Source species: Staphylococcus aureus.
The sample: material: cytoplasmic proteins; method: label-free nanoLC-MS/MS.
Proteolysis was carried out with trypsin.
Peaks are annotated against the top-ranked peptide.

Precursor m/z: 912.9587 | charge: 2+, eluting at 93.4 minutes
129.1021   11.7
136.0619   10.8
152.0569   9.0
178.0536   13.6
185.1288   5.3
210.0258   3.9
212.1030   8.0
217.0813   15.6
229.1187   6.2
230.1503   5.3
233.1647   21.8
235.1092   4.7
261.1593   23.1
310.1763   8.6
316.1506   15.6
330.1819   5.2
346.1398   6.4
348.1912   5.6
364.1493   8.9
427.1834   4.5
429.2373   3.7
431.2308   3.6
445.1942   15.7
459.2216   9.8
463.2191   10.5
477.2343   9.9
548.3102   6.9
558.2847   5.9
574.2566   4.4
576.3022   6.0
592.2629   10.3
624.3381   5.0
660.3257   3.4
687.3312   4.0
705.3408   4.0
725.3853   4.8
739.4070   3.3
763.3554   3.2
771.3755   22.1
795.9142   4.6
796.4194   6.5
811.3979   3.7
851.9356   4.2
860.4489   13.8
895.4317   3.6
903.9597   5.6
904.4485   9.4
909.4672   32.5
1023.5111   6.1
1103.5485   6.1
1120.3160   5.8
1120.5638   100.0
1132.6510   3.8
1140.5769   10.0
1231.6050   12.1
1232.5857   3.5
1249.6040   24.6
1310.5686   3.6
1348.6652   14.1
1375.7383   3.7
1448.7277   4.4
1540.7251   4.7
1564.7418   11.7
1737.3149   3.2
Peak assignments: 310.1763 is y2 +YK, 624.3381 is y5 +NTV, 725.3853 is y6 +T, 909.4672 is y8 +PS, 1023.5111 is y9 +N, 1120.5638 is y10 +P, 1249.6040 is y11 +E, 1348.6652 is y12 +V, 1564.7418 is y14 +SE, 261.1593 is b2 +IF, 348.1912 is b3 +S, 477.2343 is b4 +E, 576.3022 is b5 +V, 705.3408 is b6 +E, 129.1021 is y1-H2O, 1231.6050 is y11-H2O, 1232.5857 is y11-NH3, 330.1819 is b3-H2O, 459.2216 is b4-H2O, 687.3312 is b6-H2O, 233.1647 is a2, 548.3102 is a5, 904.4485 is parent-NH3++, 212.1030 is internal PN, 217.0813 is internal SE, 229.1187 is internal EV, 235.1092 is internal FS, 316.1506 is internal SEV, 346.1398 is internal FSE-H2O, 364.1493 is internal FSE, 445.1942 is internal SEVE, 463.2191 is internal FSEV
Candidates, best first:
- IFSEVEPNPSTNTVYK | 99%
Elemental formula: C82H125N19O28
Share of listed intensity explained: 68%
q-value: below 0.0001